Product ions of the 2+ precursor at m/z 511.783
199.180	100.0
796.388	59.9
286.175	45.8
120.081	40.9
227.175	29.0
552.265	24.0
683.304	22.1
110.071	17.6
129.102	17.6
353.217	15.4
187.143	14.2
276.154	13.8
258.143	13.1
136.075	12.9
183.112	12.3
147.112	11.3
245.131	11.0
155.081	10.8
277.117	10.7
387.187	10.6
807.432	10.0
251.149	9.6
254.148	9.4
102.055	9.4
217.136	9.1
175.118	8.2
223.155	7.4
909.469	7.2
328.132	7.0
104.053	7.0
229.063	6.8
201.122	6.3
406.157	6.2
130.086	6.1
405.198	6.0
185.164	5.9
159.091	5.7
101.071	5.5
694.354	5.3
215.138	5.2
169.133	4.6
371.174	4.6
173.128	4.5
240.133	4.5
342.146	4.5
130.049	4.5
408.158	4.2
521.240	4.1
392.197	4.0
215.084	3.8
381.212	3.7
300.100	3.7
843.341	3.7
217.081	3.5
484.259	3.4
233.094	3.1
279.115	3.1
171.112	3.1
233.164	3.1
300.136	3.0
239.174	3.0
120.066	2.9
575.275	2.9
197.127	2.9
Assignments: 147.112 = y1 +K, 276.154 = y2 +E, 405.198 = y3 +E, 552.265 = y4 +F, 683.304 = y5 +M, 796.388 = y6 +L, 909.469 = y7 +I, 227.175 = b2 +II, 129.102 = y1-18, 130.086 = y1-17, 258.143 = y2-18, 387.187 = y3-18, 199.180 = a2, 217.136 = internal LM-28, 245.131 = internal LM, 277.117 = internal FE, 279.115 = internal MF, 392.197 = internal LMF, 406.157 = internal FEE, 408.158 = internal MFE, 521.240 = internal LMFE, 102.055 = E immonium, 104.053 = M immonium, 120.081 = F immonium
Candidates:
* IILMFEEK (0.50)
* LILMFEEK (0.50)
The I/L forms fit the peaks equally well.
Observed mass: 1021.551 Da

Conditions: Experimental condition: organism: Halichondria panicea; material: dissociated sponge cells. The digest was prepared with trypsin. The fragmentation method was HCD, and the measurements were made on Q Exactive Plus.